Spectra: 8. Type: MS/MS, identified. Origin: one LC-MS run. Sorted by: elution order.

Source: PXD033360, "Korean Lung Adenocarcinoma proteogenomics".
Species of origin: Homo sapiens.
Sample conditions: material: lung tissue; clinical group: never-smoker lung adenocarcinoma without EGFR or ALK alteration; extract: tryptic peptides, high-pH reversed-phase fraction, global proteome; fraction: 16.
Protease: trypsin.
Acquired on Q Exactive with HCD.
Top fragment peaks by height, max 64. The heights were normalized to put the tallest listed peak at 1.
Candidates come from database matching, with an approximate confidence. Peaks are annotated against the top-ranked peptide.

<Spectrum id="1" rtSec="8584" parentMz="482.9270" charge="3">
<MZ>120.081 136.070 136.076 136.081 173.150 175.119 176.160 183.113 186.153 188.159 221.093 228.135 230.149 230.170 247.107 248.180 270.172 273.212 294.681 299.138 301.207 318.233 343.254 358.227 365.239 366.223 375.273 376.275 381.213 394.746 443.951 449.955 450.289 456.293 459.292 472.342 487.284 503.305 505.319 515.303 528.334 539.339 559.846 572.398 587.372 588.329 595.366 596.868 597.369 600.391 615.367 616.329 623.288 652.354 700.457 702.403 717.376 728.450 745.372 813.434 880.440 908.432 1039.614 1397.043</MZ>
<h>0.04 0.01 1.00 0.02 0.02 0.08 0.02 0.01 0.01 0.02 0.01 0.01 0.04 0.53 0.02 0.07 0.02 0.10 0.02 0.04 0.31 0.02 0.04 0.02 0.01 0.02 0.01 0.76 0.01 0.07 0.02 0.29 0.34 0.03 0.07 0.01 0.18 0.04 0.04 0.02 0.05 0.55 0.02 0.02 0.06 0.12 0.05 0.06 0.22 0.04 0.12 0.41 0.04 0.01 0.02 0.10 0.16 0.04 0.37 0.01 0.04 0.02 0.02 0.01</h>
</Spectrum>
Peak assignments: 376.275 = y1 +K(+229.16), 539.339 = y2 +Y, 270.172 = y2++, 702.403 = y3 +Y, 301.207 = b1 +(+229.16)-A, 487.284 = b2 +W, 616.329 = b3 +E, 745.372 = b4 +E, 908.432 = b5 +Y, 813.434 = y4-H2O, 273.212 = a1, 459.292 = a2, 588.329 = a3, 717.376 = a4, 880.440 = a5, 136.076 = Y immonium, 230.170 = cleaved tag
Proposed peptides:
1) (+229.16)-AWEEYYK(+229.16) (confident, 99%)
Monoisotopic mass: 1445.7597 Da
Order taken from the database: none

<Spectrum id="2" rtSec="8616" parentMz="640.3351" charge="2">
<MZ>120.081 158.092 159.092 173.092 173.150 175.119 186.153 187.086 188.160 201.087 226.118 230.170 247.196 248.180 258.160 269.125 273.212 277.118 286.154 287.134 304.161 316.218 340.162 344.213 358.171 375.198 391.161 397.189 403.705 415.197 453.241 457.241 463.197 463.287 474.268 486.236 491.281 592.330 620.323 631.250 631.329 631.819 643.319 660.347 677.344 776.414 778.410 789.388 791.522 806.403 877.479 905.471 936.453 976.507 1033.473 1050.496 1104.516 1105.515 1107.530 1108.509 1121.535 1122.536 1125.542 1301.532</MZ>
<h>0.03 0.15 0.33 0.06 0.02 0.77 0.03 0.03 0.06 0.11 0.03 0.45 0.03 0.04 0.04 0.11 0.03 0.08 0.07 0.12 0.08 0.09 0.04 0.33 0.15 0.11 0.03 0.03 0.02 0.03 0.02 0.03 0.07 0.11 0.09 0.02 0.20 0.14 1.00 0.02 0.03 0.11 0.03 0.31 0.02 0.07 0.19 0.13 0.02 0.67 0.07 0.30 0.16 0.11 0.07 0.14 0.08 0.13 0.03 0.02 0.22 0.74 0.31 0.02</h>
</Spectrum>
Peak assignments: 175.119 = y1 +R, 304.161 = y2 +E, 375.198 = y3 +A, 474.268 = y4 +V, 660.347 = y5 +W, 789.388 = y6 +E, 936.453 = y7 +F, 344.213 = b1 +(+229.16)-N, 491.281 = b2 +F, 620.323 = b3 +E, 806.403 = b4 +W, 905.471 = b5 +V, 976.507 = b6 +A, 158.092 = y1-NH3, 286.154 = y2-H2O, 287.134 = y2-NH3, 358.171 = y3-NH3, 457.241 = y4-NH3, 643.319 = y5-NH3, 316.218 = a1, 463.287 = a2, 592.330 = a3, 778.410 = a4, 877.479 = a5, 631.329 = parent-H2O++, 631.819 = parent-NH3++, 173.092 = internal AE-CO, 201.087 = internal AE, 277.118 = internal FE, 397.189 = internal EWV-H2O, 415.197 = internal EWV, 463.197 = internal FEW, 486.236 = internal EWVA, 120.081 = F immonium, 159.092 = W immonium, 230.170 = cleaved tag
Proposed peptides:
1) (+229.16)-NFEWVAER (confident, 99%)
Monoisotopic mass: 1278.6560 Da
Order taken from the database: none

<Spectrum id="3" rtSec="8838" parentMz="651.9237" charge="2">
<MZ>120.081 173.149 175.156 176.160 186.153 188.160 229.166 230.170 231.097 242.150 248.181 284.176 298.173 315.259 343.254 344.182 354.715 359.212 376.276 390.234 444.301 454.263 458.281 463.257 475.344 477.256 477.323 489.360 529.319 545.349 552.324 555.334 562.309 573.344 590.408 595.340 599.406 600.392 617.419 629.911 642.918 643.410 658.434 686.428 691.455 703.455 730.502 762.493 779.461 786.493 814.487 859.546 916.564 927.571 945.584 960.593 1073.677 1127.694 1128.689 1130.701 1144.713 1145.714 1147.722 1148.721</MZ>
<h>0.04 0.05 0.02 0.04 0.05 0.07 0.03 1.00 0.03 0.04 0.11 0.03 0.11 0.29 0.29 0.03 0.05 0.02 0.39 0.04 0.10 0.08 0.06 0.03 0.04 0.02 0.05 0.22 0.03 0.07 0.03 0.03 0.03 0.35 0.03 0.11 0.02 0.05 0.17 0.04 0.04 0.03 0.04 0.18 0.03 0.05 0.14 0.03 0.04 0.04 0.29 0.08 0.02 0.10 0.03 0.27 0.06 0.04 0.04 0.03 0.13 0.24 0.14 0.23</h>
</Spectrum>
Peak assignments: 376.276 = y1 +K(+229.16), 489.360 = y2 +L, 617.419 = y3 +Q, 730.502 = y4 +L, 859.546 = y5 +E, 960.593 = y6 +T, 343.254 = b1 +(+229.16)-I, 444.301 = b2 +T, 573.344 = b3 +E, 686.428 = b4 +L, 814.487 = b5 +Q, 927.571 = b6 +L, 599.406 = y3-H2O, 600.392 = y3-NH3, 555.334 = b3-H2O, 315.259 = a1, 545.349 = a3, 658.434 = a4, 786.493 = a5, 642.918 = parent-H2O++, 643.410 = parent-NH3++, 231.097 = internal TE, 242.150 = internal LQ, 344.182 = internal TEL, 230.170 = cleaved tag
Proposed peptides:
1) (+229.16)-ITELQLK(+229.16) (confident, 99%)
Monoisotopic mass: 1301.8324 Da
Order taken from the database: none

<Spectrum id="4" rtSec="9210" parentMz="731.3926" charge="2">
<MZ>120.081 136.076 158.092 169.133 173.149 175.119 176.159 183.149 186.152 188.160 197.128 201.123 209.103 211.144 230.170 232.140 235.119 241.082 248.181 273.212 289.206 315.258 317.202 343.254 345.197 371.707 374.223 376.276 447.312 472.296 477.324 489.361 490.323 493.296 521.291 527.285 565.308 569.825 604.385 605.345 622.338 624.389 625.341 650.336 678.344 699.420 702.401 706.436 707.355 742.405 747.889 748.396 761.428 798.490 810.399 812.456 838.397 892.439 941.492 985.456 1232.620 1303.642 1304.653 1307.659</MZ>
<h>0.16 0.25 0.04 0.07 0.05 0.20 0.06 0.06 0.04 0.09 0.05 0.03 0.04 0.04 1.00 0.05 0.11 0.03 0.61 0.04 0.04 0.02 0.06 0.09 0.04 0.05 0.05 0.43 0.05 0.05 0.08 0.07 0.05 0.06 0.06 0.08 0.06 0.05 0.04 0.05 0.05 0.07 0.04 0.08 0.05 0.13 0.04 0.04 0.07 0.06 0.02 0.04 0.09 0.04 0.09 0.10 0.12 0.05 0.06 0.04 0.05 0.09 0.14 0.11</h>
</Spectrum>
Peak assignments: 376.276 = y1 +K(+229.16), 477.324 = y2 +T, 624.389 = y3 +F, 812.456 = y5 +GM, 941.492 = y6 +E, 317.202 = b1 +(+229.16)-S, 374.223 = b2 +G, 521.291 = b3 +F, 650.336 = b4 +E, 707.355 = b5 +G, 838.397 = b6 +M, 985.456 = b7 +F, 289.206 = a1, 493.296 = a3, 622.338 = a4, 810.399 = a6, 120.081 = F immonium, 230.170 = cleaved tag
Proposed peptides:
1) (+229.16)-SGFEGMFTK(+229.16) (confident, 99%)
Monoisotopic mass: 1460.7739 Da
Order taken from the database: none

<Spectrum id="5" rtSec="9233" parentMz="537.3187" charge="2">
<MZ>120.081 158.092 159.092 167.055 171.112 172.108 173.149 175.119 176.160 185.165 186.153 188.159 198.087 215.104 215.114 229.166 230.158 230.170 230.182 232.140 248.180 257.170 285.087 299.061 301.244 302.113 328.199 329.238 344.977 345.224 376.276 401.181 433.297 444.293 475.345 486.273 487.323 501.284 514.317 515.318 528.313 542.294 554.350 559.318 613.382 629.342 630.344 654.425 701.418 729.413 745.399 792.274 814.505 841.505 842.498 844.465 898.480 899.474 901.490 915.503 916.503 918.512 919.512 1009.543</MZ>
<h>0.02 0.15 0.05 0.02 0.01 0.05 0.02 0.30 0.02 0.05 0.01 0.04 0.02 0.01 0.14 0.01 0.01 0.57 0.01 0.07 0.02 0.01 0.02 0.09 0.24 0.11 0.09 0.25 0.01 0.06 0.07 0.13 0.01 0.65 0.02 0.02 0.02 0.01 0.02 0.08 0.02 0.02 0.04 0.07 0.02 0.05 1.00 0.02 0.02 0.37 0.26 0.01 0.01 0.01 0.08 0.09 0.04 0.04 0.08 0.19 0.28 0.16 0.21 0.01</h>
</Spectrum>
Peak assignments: 175.119 = y1 +R, 232.140 = y2 +G, 345.224 = y3 +I, 444.293 = y4 +V, 559.318 = y5 +D, 745.399 = y6 +W, 329.238 = b1 +(+229.16)-V, 515.318 = b2 +W, 630.344 = b3 +D, 729.413 = b4 +V, 842.498 = b5 +I, 158.092 = y1-NH3, 215.114 = y2-NH3, 328.199 = y3-NH3, 542.294 = y5-NH3, 301.244 = a1, 487.323 = a2, 701.418 = a4, 814.505 = a5, 528.313 = parent-H2O++, 171.112 = internal IG, 215.104 = internal DV, 302.113 = internal WD, 401.181 = internal WDV, 159.092 = W immonium, 230.170 = cleaved tag
Proposed peptides:
1) (+229.16)-VWDVIGR (confident, 99%)
Monoisotopic mass: 1072.6232 Da
Order taken from the database: none

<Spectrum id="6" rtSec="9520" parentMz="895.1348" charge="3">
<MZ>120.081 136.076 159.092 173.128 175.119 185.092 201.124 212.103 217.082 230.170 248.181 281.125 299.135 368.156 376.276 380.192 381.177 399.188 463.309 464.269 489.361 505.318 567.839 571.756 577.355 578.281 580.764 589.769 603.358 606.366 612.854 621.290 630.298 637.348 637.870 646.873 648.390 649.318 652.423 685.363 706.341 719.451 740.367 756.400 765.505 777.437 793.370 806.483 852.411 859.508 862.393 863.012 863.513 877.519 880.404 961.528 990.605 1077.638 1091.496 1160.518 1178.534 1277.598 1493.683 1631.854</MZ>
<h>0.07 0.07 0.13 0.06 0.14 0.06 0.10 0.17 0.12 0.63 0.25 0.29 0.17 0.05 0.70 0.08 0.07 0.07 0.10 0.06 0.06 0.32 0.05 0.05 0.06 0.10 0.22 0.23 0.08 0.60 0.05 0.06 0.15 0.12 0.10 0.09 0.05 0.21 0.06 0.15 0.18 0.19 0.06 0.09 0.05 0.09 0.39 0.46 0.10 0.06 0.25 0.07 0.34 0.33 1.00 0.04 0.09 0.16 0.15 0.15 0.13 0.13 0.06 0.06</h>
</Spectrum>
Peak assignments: 376.276 = y1 +K(+229.16), 505.318 = y2 +E, 606.366 = y3 +T, 719.451 = y4 +L, 806.483 = y5 +S, 877.519 = y6 +A, 990.605 = y7 +L, 1077.638 = y8 +S, 578.281 = b3 +(+229.16)-C(+57.02)ST, 649.318 = b4 +A, 706.341 = b5 +G, 793.370 = b6 +S, 880.404 = b7 +S, 1091.496 = b9 +PN, 1178.534 = b10 +S, 1277.598 = b11 +V, 1493.683 = b13 +SE, 859.508 = y6-H2O, 862.393 = b7-H2O, 1160.518 = b10-H2O, 852.411 = a7, 173.128 = internal LS-CO, 185.092 = internal SP, 201.124 = internal LS, 212.103 = internal PN, 217.082 = internal SE, 281.125 = internal SPN-H2O, 299.135 = internal SPN, 230.170 = cleaved tag
Proposed peptides:
1) (+229.16)-C(+57.02)STAGSSPNSVSELSLASLTEK(+229.16) (confident, 99%)
Monoisotopic mass: 2682.3788 Da
Order taken from the database: C1-T3, P8-N9, S12-E13

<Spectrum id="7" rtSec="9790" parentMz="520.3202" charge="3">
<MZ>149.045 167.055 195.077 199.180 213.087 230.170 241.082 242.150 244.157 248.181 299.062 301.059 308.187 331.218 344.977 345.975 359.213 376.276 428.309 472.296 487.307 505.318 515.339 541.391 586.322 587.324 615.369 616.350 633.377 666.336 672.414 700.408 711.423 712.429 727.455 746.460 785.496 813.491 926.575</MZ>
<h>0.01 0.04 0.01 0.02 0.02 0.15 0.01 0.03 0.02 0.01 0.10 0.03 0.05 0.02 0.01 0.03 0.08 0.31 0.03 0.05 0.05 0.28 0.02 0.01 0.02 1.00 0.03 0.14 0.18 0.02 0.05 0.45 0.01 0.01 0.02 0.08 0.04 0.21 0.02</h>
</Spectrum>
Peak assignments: 376.276 = y1 +K(+229.16), 505.318 = y2 +E, 633.377 = y3 +Q, 746.460 = y4 +L, 359.213 = b1 +(+229.16)-E, 472.296 = b2 +L, 587.324 = b3 +D, 700.408 = b4 +I, 813.491 = b5 +L, 926.575 = b6 +L, 487.307 = y2-H2O, 244.157 = y2-H2O++, 615.369 = y3-H2O, 616.350 = y3-NH3, 308.187 = y3-H2O++, 331.218 = a1, 672.414 = a4, 785.496 = a5, 242.150 = internal LQ, 230.170 = cleaved tag
Proposed peptides:
1) (+229.16)-ELDILLQEK(+229.16) (confident, 99%)
Monoisotopic mass: 1557.9384 Da
Order taken from the database: none

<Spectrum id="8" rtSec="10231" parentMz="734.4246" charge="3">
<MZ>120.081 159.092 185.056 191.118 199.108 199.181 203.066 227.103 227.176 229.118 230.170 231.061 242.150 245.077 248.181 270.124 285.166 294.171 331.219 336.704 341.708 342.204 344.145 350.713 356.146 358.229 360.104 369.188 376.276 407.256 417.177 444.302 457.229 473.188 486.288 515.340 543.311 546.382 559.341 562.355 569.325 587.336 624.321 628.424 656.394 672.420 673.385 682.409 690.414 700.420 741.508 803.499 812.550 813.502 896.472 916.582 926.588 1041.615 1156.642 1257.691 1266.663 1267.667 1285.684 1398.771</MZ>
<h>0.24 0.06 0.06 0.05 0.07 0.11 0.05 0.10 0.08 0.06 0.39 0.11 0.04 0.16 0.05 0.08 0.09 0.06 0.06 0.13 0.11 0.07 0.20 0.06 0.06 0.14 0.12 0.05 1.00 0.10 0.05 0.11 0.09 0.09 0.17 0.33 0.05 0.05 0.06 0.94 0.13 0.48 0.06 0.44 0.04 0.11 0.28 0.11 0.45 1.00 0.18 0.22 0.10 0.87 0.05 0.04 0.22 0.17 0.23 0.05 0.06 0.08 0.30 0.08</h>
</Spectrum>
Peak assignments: 376.276 = y1 +K(+229.16), 562.355 = y2 +W, 690.414 = y3 +Q, 803.499 = y4 +I, 916.582 = y5 +L, 358.229 = b1 +(+229.16)-Q, 486.288 = b2 +Q, 587.336 = b3 +T, 700.420 = b4 +I, 813.502 = b5 +I, 926.588 = b6 +L, 1041.615 = b7 +D, 1156.642 = b8 +D, 1285.684 = b9 +E, 1398.771 = b10 +L, 673.385 = y3-NH3, 569.325 = b3-H2O, 682.409 = b4-H2O, 1267.667 = b9-H2O, 559.341 = a3, 672.420 = a4, 1257.691 = a9, 199.181 = internal II-CO, 203.066 = internal DD-CO, 227.176 = internal II, 229.118 = internal LD, 231.061 = internal DD, 242.150 = internal IQ, 245.077 = internal DE, 342.204 = internal ILD, 344.145 = internal LDD, 360.104 = internal DDE, 457.229 = internal ILDD, 473.188 = internal LDDE, 159.092 = W immonium, 230.170 = cleaved tag
Proposed peptides:
1) (+229.16)-QQTIILDDELIQWK(+229.16) (confident, 99%)
Monoisotopic mass: 2200.2509 Da
Order taken from the database: none